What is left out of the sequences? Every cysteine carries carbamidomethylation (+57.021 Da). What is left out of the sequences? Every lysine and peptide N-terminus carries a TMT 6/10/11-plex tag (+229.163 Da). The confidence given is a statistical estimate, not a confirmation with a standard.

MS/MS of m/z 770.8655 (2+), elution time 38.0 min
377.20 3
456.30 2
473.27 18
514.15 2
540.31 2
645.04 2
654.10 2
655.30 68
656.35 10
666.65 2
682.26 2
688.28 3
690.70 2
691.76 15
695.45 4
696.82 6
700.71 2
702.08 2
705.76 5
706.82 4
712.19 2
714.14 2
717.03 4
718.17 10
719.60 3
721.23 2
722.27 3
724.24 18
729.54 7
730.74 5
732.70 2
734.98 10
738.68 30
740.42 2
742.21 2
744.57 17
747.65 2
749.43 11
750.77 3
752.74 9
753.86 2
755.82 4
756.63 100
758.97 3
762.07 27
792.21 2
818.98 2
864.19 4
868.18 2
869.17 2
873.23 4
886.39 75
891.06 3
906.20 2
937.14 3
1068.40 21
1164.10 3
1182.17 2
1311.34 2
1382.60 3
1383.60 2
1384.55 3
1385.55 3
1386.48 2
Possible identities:
1) FYDPSNDNPSR, probability 99%
Molecular formula: C64[13C]4H98N17[15N]O23
Theoretical neutral mass: 1539.7157 Da
Explained intensity: 42%
Bond coverage: 4 of 10
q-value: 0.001
Protein match: Zinc finger C3H1 domain-containing protein (ZFC3H1, O60293)
Position in protein: 1542-1552
Species: Homo sapiens
Residues the ladder does not order: P4-D7, N8-R11
Labelled peaks: [(473.27, "y4"), (886.39, "y8"), (377.20, "b1"), (540.31, "b2"), (655.30, "b3"), (1068.40, "b7"), (724.24, "a4"), (762.07, "precursor-H2O++"), (656.35, "b3 isotope")]

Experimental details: Sample species: Homo sapiens. Digestion protease: trypsin. The spectra come from Orbitrap Fusion, and fragmentation was by CID. Fragments were measured at unit resolution, so match them within 0.5 m/z.